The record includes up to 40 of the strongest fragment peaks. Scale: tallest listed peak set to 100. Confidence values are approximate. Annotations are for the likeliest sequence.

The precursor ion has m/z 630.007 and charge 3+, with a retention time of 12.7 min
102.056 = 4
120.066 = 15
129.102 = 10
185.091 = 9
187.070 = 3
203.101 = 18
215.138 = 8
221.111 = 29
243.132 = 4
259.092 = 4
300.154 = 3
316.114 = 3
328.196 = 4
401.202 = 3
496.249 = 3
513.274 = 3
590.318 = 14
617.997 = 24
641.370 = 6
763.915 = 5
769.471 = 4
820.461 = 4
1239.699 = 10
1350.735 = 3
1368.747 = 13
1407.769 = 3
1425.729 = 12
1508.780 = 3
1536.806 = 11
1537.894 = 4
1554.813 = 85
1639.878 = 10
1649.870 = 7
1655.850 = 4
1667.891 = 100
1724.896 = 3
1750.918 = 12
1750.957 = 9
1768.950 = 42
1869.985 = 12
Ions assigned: 102.056 = y1-H2O, 120.066 = y1, 187.070 = int. EG, 203.101 = y2-H2O, 215.138 = int. IT, 221.111 = y2, 243.132 = int. EL, 259.092 = int. EE, 300.154 = int. LEG, 316.114 = int. EGE, 328.196 = b3, 401.202 = int. GEIT, 496.249 = b5-NH3, 513.274 = b5, 641.370 = b6, 769.471 = b7, 1239.699 = b11, 1350.735 = b12-H2O, 1368.747 = b12, 1407.769 = b13-H2O, 1425.729 = b13, 1536.806 = b14-H2O, 1554.813 = b14, 1639.878 = a15, 1649.870 = b15-H2O, 1667.891 = b15, 1750.918 = b16-H2O, 1768.950 = b16
ID: KAQGQKKVEELEGEITT
Reliability: 99%
Not ruled out: nothing close
Modified residues: none
Molecular formula: C80H138N22O30
Calculated mass: 1886.9949 Da
Bond coverage: 10 of 16
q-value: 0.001
Organism: Homo sapiens

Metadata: The biological material was derived from Homo sapiens. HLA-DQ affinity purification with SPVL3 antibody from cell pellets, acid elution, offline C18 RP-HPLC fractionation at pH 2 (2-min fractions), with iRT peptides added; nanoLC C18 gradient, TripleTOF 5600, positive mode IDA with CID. Sample conditions: run type: fraction series; strain: IHW09023; material: HLA-homozygous B lymphoblastoid cells; medium: RPMI with 15% fetal bovine serum and sodium pyruvate; extract: HLA-DQ-bound peptides (SPVL3 antibody affinity eluate); fraction: RP-HPLC fraction 19. Protease treatment was omitted before the peptides were measured. Measured on TripleTOF 5600.